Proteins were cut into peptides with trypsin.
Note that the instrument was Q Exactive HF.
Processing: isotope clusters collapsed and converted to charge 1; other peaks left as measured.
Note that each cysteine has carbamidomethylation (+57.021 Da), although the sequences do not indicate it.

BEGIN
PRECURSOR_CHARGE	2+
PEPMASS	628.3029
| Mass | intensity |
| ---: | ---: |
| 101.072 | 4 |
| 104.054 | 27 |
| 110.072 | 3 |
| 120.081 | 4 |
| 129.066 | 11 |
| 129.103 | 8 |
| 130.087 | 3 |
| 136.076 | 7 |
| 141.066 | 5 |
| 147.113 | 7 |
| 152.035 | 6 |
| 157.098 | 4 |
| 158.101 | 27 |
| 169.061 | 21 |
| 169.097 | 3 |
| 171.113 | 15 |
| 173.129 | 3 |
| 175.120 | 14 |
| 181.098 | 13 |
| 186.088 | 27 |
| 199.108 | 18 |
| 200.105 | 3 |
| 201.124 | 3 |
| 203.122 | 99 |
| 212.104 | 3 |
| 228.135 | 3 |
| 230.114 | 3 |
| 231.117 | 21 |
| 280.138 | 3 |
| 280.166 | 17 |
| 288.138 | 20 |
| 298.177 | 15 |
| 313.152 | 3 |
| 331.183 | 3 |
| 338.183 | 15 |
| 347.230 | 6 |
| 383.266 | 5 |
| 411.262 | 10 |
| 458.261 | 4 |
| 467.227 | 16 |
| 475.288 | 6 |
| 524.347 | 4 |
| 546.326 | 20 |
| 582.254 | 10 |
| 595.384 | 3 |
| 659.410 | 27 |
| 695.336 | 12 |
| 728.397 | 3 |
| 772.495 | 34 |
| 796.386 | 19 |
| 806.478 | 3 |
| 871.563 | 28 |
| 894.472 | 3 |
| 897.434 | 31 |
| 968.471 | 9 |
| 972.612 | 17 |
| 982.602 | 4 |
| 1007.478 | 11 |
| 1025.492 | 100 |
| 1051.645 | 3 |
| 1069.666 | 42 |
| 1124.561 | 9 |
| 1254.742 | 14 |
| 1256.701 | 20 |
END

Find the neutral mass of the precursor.
1254.591 Da, i.e. (m/z − 1.00728) × 2.

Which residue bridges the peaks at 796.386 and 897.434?
Difference 101.048, in line with threonine (T) (residue mass 101.048).

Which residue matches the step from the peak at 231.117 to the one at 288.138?
gap=57.021; residue=glycine (G); residue mass=57.021

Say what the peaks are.
175.120: y(1); 338.183: y(2); 467.227: y(3); 582.254: y(4); 695.336: y(5); 796.386: y(6); 897.434: y(7); 968.471: y(8); 1025.492: y(9); 1124.561: y(10); 231.117: b(2); 288.138: b(3); 1007.478: y(9)-H2O; 203.122: a(2); 101.072: internal GA-CO; 129.066: internal GA; 129.103: internal VG-CO; 157.098: internal VG; 212.104: internal GAT-H2O; 228.135: internal VGA; 230.114: internal GAT; 104.054: imm M; 136.076: imm Y

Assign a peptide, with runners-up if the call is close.
MVGATTLDEYR (99%)

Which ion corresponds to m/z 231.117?
The peak at m/z 231.117 is the ion b(2), which here means the first 2 residues (MV), charge 1+.

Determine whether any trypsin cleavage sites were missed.
It has none.

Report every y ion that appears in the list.
y1, y2, y3, y4, y5, y6, y7, y8, y9 and y10.